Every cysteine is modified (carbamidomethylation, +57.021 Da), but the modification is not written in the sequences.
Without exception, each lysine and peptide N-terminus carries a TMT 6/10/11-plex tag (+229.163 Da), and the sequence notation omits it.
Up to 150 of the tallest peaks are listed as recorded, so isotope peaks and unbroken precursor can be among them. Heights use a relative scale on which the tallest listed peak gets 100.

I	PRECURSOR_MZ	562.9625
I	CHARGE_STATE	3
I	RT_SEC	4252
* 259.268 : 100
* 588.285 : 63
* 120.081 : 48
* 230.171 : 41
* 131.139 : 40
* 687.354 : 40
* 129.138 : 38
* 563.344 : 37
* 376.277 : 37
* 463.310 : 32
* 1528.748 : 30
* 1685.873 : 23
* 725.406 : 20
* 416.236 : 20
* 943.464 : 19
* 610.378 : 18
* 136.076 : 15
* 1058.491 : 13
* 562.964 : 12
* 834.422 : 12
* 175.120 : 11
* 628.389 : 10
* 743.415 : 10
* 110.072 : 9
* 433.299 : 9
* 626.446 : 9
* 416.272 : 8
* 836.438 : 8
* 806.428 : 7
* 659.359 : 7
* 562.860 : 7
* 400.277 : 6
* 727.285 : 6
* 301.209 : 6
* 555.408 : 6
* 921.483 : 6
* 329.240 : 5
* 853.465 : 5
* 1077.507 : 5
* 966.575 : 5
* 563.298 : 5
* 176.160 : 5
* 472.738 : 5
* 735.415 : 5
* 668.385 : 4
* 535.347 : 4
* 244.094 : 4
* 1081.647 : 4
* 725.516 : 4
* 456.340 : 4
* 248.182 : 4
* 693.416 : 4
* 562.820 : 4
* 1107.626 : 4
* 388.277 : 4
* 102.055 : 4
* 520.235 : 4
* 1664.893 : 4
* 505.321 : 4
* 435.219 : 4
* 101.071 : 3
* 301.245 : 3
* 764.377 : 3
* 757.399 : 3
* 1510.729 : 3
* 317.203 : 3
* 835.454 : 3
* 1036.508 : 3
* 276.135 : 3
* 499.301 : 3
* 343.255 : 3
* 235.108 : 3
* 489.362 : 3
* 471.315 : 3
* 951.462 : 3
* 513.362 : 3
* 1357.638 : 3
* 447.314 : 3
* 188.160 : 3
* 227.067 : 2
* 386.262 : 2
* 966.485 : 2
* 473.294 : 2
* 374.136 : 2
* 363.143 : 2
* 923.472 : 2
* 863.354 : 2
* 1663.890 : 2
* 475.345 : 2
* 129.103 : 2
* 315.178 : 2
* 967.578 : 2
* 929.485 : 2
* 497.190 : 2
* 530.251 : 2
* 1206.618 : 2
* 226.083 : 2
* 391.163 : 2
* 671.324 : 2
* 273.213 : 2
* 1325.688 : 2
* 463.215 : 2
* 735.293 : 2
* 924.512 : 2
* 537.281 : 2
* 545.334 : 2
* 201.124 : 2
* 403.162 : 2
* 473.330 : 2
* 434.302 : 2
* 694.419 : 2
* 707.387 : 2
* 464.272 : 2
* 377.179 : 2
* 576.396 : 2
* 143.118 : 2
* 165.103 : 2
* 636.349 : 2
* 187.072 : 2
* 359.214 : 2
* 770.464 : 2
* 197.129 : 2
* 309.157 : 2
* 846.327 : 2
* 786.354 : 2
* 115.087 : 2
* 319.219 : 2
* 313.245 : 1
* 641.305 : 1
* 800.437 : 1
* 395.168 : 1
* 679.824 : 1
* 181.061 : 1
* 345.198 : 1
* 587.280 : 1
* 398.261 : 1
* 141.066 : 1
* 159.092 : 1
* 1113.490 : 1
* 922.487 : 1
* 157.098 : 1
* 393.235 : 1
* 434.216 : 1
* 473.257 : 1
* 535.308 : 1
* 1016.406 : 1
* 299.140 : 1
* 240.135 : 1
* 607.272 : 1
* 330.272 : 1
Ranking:
1. ADGDVFQDFSK (secure)
Modified residues: only the fixed ones; Elemental formula: C70[13C]8H117N15[15N]2O24; Mass error: -0.6 ppm; Explained intensity: 45%; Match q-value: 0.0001; Protein match: Uncharacterized zinc protease YmfH (ymfH, O31766); Residues: 78-88; Observed mass: 1685.866 Da; Residues the ladder does not order: none
Fragment annotation: 376.28 is y1 | 463.31 is y2 | 610.38 is y3 | 725.41 is y4 | 853.47 is y5 | 301.21 is b1 | 416.24 is b2 | 473.26 is b3 | 588.29 is b4 | 687.35 is b5 | 834.42 is b6 | 1077.51 is b8 | 835.45 is y5-H2O | 836.44 is y5-NH3 | 273.21 is a1 | 659.36 is a5 | 806.43 is a6 | 562.96 is precursor+++ | 391.16 is int. FQD | 101.07 is Imm-Q | 120.08 is Imm-F | 230.17 is intact tag | 129.14 is tag reporter | 131.14 is tag reporter | 563.30 is precursor+++ iso1

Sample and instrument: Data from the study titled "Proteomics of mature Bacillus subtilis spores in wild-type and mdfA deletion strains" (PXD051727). The sample analysed here came from Bacillus subtilis PY79. Experimental condition: strain: PY79; material: mature spores; extract: high pH reversed-phase peptide fraction; fraction: 3. Digestion: trypsin. Mass spectrometer: Orbitrap Fusion.